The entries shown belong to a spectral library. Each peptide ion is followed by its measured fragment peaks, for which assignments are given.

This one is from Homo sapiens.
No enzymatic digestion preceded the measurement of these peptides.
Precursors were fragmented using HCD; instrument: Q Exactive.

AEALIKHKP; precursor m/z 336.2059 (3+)
70.07	55	Imm-P
72.08	15	?
74.06	3	?
84.05	9	Imm-E-18
84.08	18	Imm-K-17
86.06	3	?
86.10	59	Imm-L/I
97.07	2	?
102.06	36	Imm-E
102.09	2	?
104.07	12	?
110.07	9	Imm-H
116.07	100	y(1)
120.08	6	?
122.08	16	?
123.08	5	?
129.10	41	?
132.10	4	?
134.08	6	?
136.08	4	?
138.05	2	?
155.08	24	?
157.13	21	internal AL-28
173.09	70	a(2)
181.12	6	?
183.08	4	b(2)-18
185.13	9	internal AL
193.14	5	?
199.18	4	?
201.09	38	b(2)
231.12	9	?
242.19	3	internal IK
244.17	8	y(2)
248.15	4	?
266.16	40	internal KH
272.12	5	b(3)
306.52	2	?
310.72	3	?
311.70	8	y(5)^2
314.17	5	internal EAL
346.23	18	?
355.24	4	?
368.25	9	y(6)^2
379.25	3	internal IKH
381.22	7	y(3)
394.26	11	internal KHK
401.75	20	?
403.77	31	y(7)^2
410.76	10	?
459.28	18	y(8)-18^2
468.29	14	y(8)^2
507.34	14	internal IKHK
509.32	9	y(4)
536.36	5	?
545.36	10	?
563.37	2	?
620.42	5	?
622.41	9	y(5)
656.39	5	?
674.40	5	?
691.46	13	?
709.47	7	?
802.49	5	?
820.50	7	?
ID confidence: 0.99

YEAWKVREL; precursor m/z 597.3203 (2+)
84.04	11	Imm-E-18
84.08	16	Imm-K-17
86.10	100	Imm-L/I
90.06	15	?
102.06	28	Imm-E
104.07	11	?
110.07	9	?
120.08	10	?
129.10	33	?
132.10	17	y(1)
136.08	50	Imm-Y
159.09	12	Imm-W
173.09	6	internal EA-28
201.09	38	internal EA
201.12	9	?
215.14	48	?
219.10	6	?
219.13	8	?
229.12	7	?
233.15	8	?
243.13	41	y(2)-18
258.12	6	internal AW
263.07	6	?
265.12	47	a(2)
293.11	56	b(2)
364.15	33	b(3)
376.15	7	?
415.75	8	y(6)^2
417.25	13	y(3)
431.20	6	?
443.76	8	?
451.27	45	y(7)^2
473.75	7	?
486.26	9	?
505.20	10	?
506.78	10	y(8)-18^2
515.79	20	y(8)^2
516.31	37	y(4)
522.23	7	?
531.77	6	b(8)^2
540.78	16	?
575.30	10	?
588.81	8	parent-17^2
600.38	7	?
618.28	7	?
619.28	7	?
644.41	54	y(5)
670.35	7	?
688.39	6	?
730.31	6	?
732.36	8	?
803.41	9	?
830.49	39	y(6)
833.41	8	?
843.39	7	?
861.40	24	?
876.39	6	?
886.49	9	?
901.53	58	y(7)
950.45	18	?
962.46	10	?
974.49	10	?
975.48	8	?
1030.57	7	y(8)
ID confidence: 0.99

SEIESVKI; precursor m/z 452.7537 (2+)
70.07	9	?
72.08	28	Imm-V
74.06	5	?
84.05	6	Imm-E-18
84.08	20	Imm-K-17
86.10	100	Imm-L/I
87.06	2	?
102.06	11	Imm-E
104.07	8	?
110.07	3	?
120.08	9	?
122.08	7	?
126.06	7	?
129.10	71	?
132.10	22	y(1)
136.08	3	?
140.07	3	?
143.12	6	?
144.07	3	?
147.11	3	?
154.05	14	?
155.08	3	?
159.08	3	?
171.08	18	?
172.06	2	?
173.09	11	?
185.09	5	?
189.09	85	a(2)
197.13	4	?
199.07	4	b(2)-18
201.09	8	?
201.12	4	?
203.10	11	?
215.14	10	y(4)-17^2
217.08	100	b(2)
219.13	2	?
228.17	7	internal VK
231.10	14	?
243.13	15	internal EI
260.20	37	y(2)
298.14	4	internal ESV-18
312.16	9	b(3)-18
315.20	3	internal SVK
316.15	3	internal ESV
316.19	6	?
330.17	15	b(3)
344.72	7	y(6)^2
359.26	6	y(3)
401.24	4	?
411.22	11	?
429.23	4	internal IESV
444.25	3	internal ESVK
446.30	24	y(4)
488.32	5	?
528.23	2	b(5)-18
557.33	14	y(5)-18
561.34	13	?
575.34	43	y(5)
670.41	3	y(6)-18
674.42	13	?
688.42	59	y(6)
702.45	6	?
799.46	3	y(7)-18
817.46	3	?
ID confidence: 0.98